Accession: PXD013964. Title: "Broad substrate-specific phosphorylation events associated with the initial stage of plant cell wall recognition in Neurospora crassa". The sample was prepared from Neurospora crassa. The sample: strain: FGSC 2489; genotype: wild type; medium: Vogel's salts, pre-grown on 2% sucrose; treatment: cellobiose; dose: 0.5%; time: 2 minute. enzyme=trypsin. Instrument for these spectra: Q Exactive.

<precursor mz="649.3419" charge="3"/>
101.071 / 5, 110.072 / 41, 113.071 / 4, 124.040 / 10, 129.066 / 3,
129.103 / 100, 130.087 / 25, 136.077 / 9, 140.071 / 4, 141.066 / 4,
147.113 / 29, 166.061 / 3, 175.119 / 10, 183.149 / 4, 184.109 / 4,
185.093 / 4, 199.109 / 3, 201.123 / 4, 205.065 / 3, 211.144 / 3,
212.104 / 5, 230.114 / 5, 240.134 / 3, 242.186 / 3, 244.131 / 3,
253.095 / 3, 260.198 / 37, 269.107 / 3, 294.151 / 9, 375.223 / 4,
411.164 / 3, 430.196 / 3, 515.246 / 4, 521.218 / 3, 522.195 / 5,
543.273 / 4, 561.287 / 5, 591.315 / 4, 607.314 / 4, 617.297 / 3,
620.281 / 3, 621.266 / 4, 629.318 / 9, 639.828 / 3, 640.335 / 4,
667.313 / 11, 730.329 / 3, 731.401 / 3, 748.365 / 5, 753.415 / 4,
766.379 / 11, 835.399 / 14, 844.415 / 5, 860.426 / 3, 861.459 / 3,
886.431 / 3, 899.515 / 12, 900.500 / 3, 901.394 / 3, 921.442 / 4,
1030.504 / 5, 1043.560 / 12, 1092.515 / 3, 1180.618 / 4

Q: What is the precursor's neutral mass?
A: The neutral mass is 1945.004 Da, from (m/z − 1.00728) × 3.

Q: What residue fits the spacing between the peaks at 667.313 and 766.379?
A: It works out to 99.066, which fits valine (V) (residue mass 99.068).

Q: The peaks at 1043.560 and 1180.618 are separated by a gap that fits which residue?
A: Peak-to-peak difference 137.058; matches histidine (H), residue mass 137.059.

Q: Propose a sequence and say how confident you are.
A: KQGTHDVHGSPLKADDIK [almost certain, 99%]

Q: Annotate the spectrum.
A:
y1	147.113
y2	260.198
y3	375.223
y5	561.287
y8	899.515
y10	1043.560
y11	1180.618
b6	667.313
b7	766.379
b12²⁺	629.318
y1-H2O	129.103
y1-NH3	130.087
y2-H2O	242.186
y5-H2O	543.273
b2-NH3	240.134
b7-H2O	748.365
b10-H2O²⁺	515.246
b16-NH3²⁺	835.399
int PL-CO	183.149
int SP	185.093
int PL	211.144
int GTHD	411.164
imm. Q	101.071
imm. H	110.072

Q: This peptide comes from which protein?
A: Transketolase (NCU01328, F5HDV2), residues 258 to 275.